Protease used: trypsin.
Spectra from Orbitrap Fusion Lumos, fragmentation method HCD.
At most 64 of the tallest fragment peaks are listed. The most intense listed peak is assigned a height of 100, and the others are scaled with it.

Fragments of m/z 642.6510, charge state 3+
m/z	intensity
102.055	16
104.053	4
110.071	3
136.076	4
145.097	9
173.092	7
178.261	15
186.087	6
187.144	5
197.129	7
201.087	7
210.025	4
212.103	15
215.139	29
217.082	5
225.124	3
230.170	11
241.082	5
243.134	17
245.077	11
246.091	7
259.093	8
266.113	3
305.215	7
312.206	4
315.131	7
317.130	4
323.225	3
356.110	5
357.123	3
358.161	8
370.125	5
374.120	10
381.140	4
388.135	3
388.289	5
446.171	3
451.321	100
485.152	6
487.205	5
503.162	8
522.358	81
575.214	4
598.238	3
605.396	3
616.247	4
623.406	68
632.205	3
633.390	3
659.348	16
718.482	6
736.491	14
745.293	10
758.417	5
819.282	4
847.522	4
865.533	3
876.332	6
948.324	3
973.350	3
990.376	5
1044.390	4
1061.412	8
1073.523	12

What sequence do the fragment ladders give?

The precursor ion (m/z 642.6510, charge 3+) has a neutral mass of 1924.931 Da.

Stepping through the y ions from the C-terminus, beginning from water plus a proton (19.018):
y1 451.321: +432.303 = K(+304.21)
y2 522.358: +71.037 = A
y3 623.406: +101.048 = T
y4 736.491: +113.085 = L/I
y5 865.533: +129.042 = E
Whole peptide (MH+) minus the last y ion: 1060.41 = residues left unassigned

Stepping through the b ions from the N-terminus, beginning from a proton (1.007):
b2 243.134: +242.127 = maybe E + L/I; order not shown
b3 358.161: +115.027 = D
b4 487.205: +129.044 = E
b5 616.247: +129.042 = E
b6 745.293: +129.046 = E
b7 876.332: +131.039 = M
b8 990.376: +114.044 = N
b9 1061.412: +71.036 = A

Result: [242.127]DEEEMNAELTAK(+304.21), incomplete where a mass is shown. I and L are not distinguished.

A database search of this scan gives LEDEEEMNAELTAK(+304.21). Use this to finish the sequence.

- LE: calculated 242.127, observed 242.127
Its calculated mass is 1924.926 Da, and the precursor gives 1924.931.

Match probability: 0.99
Interpreted peaks: 451.321 y1 | 522.358 y2 | 623.406 y3 | 215.139 a2 | 243.134 b2 | 102.055 imm(E) | 736.491 y4 | 245.077 int ED | 374.120 int EDE | 745.293 b6 | 145.097 int TA-CO | 503.162 int EDEE | 358.161 b3 | 259.093 int EE | 1061.412 b9 | 201.087 int AE | 305.215 tag ion | 315.131 int NAE | 173.092 int TA | 246.091 int MN | 876.332 b7 | 718.482 y4-H2O | 186.087 int NA | 487.205 b4 | 356.110 int EDE-H2O | 990.376 b8 | 217.082 int ED-CO | 241.082 int EE-H2O | 370.125 int EEE-H2O | 104.053 imm(M) | 616.247 b5 | 847.522 y5-H2O | 317.130 int MNA | 312.206 y3++ | 1044.390 b9-NH3 | 388.135 int EEE | 605.396 y3-H2O | 865.533 y5 | 598.238 b5-H2O | 973.350 b8-NH3 | 225.124 b2-H2O | 446.171 int EMNA